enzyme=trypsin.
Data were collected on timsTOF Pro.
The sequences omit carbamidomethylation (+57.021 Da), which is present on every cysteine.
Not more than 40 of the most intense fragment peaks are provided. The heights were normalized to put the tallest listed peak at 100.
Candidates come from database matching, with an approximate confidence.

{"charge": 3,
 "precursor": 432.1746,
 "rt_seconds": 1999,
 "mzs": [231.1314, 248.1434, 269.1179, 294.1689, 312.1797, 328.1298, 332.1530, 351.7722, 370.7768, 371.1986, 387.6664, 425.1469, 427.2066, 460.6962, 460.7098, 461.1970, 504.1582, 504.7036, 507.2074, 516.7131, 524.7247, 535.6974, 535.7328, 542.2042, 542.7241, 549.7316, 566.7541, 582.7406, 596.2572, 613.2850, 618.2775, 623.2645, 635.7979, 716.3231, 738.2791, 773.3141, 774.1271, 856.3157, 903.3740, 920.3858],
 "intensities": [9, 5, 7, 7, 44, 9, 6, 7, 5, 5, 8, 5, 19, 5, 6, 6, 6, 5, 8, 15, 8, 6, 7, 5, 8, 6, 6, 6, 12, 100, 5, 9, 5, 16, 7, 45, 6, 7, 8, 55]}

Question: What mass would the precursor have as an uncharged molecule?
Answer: It is 1293.502 Da, since (m/z − 1.00728) × 3 gives that value.

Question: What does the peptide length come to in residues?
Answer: The peptide is 9 residues long.

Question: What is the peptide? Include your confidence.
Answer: MDQFCWDHR [confident]

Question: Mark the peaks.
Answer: 613.2850 [y4]; 920.3858 [y6]; 773.3141 [y5]; 312.1797 [y2]; 427.2066 [y3]; 596.2572 [y4-NH3]; 524.7247 [y7++]; 294.1689 [y2-H2O]; 461.1970 [y6++ iso1]; 460.6962 [y6++]

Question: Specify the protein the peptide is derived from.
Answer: Uncharacterized protein (EDS130_LOCUS32753, A0A815GL05, Adineta ricciae), residues 151 to 159 (not unique: other genes encoding it, 10).

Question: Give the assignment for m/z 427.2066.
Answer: The annotation at m/z 427.2066 is y3, which stands for the last 3 residues (DHR), charge 1+.